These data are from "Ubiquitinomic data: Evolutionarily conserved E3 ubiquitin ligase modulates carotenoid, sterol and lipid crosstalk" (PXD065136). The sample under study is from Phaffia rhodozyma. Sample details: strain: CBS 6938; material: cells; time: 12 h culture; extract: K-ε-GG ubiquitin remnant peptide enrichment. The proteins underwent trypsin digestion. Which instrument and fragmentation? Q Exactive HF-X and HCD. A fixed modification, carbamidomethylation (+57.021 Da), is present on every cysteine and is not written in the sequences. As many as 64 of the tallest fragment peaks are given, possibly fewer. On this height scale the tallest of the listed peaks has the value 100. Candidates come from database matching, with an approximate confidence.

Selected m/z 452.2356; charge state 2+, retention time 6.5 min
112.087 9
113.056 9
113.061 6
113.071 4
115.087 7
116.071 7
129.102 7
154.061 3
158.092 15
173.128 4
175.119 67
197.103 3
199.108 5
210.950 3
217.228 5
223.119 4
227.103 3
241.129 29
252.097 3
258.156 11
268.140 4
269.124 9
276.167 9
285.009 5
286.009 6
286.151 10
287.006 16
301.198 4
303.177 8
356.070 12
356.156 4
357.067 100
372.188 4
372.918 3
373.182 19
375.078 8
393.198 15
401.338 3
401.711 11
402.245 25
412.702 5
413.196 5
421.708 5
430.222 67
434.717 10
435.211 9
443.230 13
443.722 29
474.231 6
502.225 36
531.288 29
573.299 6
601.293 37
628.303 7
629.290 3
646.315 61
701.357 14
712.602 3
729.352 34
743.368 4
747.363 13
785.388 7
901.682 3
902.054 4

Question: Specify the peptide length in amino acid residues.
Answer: The peptide is 7 residues long.

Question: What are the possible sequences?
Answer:
- TRDEVQR 0.99

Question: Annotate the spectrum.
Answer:
175.12,y(1)
303.18,y(2)
402.25,y(3)
531.29,y(4)
646.32,y(5)
401.71,y(6)++
258.16,b(2)
373.18,b(3)
502.23,b(4)
601.29,b(5)
729.35,b(6)
158.09,y(1)-NH3
286.15,y(2)-NH3
628.30,y(5)-H2O
629.29,y(5)-NH3
785.39,y(6)-NH3
393.20,y(6)-NH3++
241.13,b(2)-NH3
356.16,b(3)-NH3
474.23,a(4)
573.30,a(5)
701.36,a(6)
443.23,parent-H2O++
443.72,parent-NH3++
112.09,imm(R-NH3)

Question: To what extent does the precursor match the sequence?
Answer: That is an error of -0.4 ppm, since the calculated m/z is 452.2358.